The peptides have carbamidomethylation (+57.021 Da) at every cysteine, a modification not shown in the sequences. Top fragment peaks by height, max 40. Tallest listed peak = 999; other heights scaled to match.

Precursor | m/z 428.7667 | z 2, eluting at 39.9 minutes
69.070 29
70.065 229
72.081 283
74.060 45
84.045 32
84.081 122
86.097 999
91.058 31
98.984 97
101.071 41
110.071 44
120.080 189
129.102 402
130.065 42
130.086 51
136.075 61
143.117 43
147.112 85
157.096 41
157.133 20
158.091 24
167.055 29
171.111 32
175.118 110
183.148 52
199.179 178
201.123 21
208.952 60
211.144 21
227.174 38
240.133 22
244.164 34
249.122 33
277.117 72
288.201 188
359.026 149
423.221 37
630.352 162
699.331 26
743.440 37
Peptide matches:
1) ILGAVDLR, 75%
Peak annotations:
y1: 175.118
y2: 288.201
y6: 630.352
y7: 743.440
b2: 227.174
y1-NH3: 158.091
a2: 199.179
int. LG-CO: 143.117
int. LG: 171.111
imm. V: 72.081
imm. L/I: 86.097

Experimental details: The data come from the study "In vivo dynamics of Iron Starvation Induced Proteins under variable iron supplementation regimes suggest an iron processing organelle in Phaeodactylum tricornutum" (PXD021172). Sample source (organism): Phaeodactylum tricornutum. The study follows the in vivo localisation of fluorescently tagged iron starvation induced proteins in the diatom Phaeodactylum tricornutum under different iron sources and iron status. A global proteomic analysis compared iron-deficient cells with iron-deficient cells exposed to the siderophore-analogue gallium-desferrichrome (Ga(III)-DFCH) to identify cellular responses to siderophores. Recorded for this sample: material: cells. Protease for the digest: trypsin. MS/MS acquired on Q Exactive Plus.